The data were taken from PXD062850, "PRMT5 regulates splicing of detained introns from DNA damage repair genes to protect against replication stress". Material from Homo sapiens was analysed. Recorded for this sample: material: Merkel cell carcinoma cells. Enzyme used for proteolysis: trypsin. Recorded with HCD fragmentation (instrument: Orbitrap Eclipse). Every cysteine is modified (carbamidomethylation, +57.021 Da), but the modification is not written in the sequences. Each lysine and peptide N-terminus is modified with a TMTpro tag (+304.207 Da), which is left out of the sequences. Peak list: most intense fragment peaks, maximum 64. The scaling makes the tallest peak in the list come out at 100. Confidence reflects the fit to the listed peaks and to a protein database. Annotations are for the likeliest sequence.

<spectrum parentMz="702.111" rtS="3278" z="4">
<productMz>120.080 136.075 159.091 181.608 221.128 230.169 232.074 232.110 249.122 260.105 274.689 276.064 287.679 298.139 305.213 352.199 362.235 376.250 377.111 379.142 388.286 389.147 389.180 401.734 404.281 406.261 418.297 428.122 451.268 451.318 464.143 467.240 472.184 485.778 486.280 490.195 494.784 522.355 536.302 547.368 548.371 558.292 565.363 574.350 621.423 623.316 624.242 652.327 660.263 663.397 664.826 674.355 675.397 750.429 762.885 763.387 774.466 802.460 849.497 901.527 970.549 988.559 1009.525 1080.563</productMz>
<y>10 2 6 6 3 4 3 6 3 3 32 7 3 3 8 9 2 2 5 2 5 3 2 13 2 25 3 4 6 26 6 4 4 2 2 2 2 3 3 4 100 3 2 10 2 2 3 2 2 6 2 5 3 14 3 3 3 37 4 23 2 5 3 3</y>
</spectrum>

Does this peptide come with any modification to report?
Negative.

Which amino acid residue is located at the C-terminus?
That is lysine (K).

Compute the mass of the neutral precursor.
Taking the proton mass 1.00728 off the m/z and then multiplying by 4 gives 2804.415 Da.

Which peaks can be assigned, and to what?
y1 = 451.318; y2 = 548.371; y2^2 = 274.689; y3 = 663.397; y4 = 750.429; y5 = 849.497; y6 = 1009.525; y7 = 1080.563; b1 = 406.261; b3 = 574.350; b5 = 802.460; b6 = 901.527; b7 = 988.559; b7-18 = 970.549; a5 = 774.466; internal TF-28 = 221.128; internal AC = 232.074; internal CV-28 = 232.110; internal TF = 249.122; internal CV = 260.105; internal CD = 276.064; internal PAE = 298.139; internal TCD = 377.111; internal FAC = 379.142; internal CDI = 389.147; internal STCD = 464.143; internal TCDI = 490.195; F immonium = 120.080; intact tag = 305.213

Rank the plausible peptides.
#1 TPAEVVSTCDITFACVSDPK (confidence 99%)

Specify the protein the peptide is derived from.
Cytokine-like nuclear factor N-PAC (GLYR1, Q49A26), residues 316 to 335.